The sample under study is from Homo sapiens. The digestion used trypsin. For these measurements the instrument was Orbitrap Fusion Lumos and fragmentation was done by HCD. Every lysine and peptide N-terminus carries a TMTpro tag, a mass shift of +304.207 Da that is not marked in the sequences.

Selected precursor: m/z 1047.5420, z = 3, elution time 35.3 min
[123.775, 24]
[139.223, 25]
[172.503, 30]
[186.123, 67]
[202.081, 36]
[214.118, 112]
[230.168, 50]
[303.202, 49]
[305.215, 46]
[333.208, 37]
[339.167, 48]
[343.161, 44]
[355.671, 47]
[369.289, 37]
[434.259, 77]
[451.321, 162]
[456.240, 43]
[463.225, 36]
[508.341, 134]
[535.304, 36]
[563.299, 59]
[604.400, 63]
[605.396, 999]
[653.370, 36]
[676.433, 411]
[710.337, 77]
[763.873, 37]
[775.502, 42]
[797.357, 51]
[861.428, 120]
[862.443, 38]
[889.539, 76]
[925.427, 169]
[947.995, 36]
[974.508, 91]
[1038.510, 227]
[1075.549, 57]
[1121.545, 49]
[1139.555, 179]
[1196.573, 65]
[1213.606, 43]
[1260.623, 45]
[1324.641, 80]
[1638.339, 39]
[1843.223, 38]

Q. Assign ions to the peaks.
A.
  451.32 y1
  508.34 y2
  605.40 y3
  303.20 y3^2+
  676.43 y4
  775.50 y5
  889.54 y6
  434.26 b1
  563.30 b2
  710.34 b3
  925.43 b5
  1038.51 b6
  1139.56 b7
  1196.57 b8
  1324.64 b9
  861.43 b5-CH4SO
  974.51 b6-CH4SO
  1121.55 b7-H2O
  535.30 a2
  186.12 int VN-CO
  202.08 int NS
  214.12 int VN
  343.16 int NVE
  305.22 cleaved tag

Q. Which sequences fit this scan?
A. EEM[Oxidation]SQLTGQNSGDVNVEINVAPGK
Confidence in the match: firm

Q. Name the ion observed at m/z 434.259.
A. The peak at m/z 434.259 comes from b1, that is, the first residue (E), charge 1+.

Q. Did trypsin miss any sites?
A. No.